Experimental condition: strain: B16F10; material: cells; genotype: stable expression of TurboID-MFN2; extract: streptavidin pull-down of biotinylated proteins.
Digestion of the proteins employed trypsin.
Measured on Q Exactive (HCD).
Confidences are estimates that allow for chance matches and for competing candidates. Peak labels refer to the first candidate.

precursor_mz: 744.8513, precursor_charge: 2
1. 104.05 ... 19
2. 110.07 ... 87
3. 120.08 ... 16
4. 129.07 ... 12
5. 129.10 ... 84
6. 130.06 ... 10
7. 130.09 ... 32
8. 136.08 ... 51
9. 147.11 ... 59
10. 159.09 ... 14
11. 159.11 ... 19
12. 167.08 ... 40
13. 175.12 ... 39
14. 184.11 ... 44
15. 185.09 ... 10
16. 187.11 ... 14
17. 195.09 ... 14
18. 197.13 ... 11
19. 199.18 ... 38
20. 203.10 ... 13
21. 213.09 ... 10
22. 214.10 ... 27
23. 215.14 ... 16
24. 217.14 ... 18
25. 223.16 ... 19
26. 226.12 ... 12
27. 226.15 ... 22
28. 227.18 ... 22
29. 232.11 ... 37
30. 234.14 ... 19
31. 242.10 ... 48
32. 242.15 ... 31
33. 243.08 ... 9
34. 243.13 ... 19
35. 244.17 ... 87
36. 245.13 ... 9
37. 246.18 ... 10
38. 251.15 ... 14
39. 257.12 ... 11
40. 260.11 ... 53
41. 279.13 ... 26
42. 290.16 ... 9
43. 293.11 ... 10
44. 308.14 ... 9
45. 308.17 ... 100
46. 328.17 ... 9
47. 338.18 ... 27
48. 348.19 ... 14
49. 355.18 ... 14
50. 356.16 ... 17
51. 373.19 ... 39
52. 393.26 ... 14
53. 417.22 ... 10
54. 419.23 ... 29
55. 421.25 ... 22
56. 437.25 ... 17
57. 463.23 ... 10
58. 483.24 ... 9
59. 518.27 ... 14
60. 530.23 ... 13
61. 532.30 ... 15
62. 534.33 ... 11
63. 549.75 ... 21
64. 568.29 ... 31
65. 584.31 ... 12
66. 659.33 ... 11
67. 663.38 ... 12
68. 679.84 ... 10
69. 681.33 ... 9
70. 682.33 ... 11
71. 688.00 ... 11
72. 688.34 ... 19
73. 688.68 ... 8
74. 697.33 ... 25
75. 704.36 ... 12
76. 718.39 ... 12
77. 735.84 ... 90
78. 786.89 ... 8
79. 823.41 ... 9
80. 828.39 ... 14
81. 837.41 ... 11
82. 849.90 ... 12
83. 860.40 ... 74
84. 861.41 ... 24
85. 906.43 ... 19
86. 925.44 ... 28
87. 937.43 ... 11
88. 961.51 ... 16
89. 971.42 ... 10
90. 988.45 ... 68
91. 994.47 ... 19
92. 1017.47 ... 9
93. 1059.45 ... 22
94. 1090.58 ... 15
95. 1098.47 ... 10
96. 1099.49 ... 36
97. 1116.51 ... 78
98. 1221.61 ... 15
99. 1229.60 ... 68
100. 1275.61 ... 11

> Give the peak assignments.
175.12 y(1); 338.18 y(2); 437.25 y(3); 568.29 y(4); 697.33 y(5); 860.40 y(6); 988.45 y(7); 1116.51 y(8); 1229.60 y(9); 260.11 b(2); 373.19 b(3); 971.42 y(7)-17; 1099.49 y(8)-17; 549.75 y(8)-18(2+); 242.10 b(2)-18; 243.08 b(2)-17; 355.18 b(3)-18; 356.16 b(3)-17; 483.24 b(4)-18; 232.11 a(2); 735.84 p-18(2+); 104.05 imm(M); 136.08 imm(Y)

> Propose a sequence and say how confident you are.
QMIQQYEMVYR
Confidence in the match: 0.99
Competing matches: none in contention

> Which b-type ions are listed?
b2 and b3.

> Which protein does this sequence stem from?
Chromodomain-helicase-DNA-binding protein 6 (Chd6, A3KFM7), residues 546 to 556.

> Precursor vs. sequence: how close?
By calculation the m/z is 744.8523, which means an error of -1.4 ppm.